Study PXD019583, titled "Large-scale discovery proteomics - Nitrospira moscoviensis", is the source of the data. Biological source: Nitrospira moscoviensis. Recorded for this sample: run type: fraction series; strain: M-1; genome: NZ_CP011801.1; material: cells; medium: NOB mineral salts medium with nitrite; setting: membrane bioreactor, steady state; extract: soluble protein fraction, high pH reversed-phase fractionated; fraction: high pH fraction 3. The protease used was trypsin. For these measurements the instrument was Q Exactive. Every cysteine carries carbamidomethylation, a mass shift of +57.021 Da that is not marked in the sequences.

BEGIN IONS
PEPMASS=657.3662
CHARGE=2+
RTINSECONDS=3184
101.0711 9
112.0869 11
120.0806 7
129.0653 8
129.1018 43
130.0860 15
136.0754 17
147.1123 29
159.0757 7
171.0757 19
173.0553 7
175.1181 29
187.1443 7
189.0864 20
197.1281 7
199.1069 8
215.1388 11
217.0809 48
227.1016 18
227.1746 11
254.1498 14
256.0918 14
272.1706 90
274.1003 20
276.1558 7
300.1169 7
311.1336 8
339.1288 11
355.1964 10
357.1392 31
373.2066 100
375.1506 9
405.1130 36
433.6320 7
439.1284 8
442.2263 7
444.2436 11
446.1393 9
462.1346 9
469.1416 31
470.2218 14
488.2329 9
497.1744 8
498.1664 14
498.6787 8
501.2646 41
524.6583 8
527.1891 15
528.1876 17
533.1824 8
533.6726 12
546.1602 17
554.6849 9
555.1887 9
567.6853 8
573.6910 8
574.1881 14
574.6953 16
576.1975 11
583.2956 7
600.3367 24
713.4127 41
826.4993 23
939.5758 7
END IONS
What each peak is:
* 147.11 = y1 +K
* 276.16 = y2 +E
* 373.21 = y3 +P
* 444.24 = y4 +A
* 501.26 = y5 +G
* 600.34 = y6 +V
* 713.41 = y7 +L
* 826.50 = y8 +I
* 939.58 = y9 +L
* 217.08 = b2 +TD
* 274.10 = b3 +G
* 375.15 = b4 +T
* 488.23 = b5 +L
* 129.10 = y1-H2O
* 130.09 = y1-NH3
* 355.20 = y3-H2O
* 256.09 = b3-H2O
* 357.14 = b4-H2O
* 470.22 = b5-H2O
* 189.09 = a2
* 101.07 = int GA-CO
* 129.07 = int GA
* 159.08 = int GT
* 173.06 = int DG
* 187.14 = int TL-CO
* 197.13 = int TL-H2O
* 199.11 = int PE-CO
* 215.14 = int TL
* 227.10 = int PE
* 227.17 = int LI
Possible identities:
* TDGTLILVGAPEK (firm)
Mods: none; Elemental formula: C58H100N14O20; Theoretical neutral mass: 1312.7238 Da; Protein match: Alcohol dehydrogenase, NADP-dependent (adhC, A0A0K2GIJ3); Organism: Nitrospira moscoviensis; Precursor neutral mass: 1312.718 Da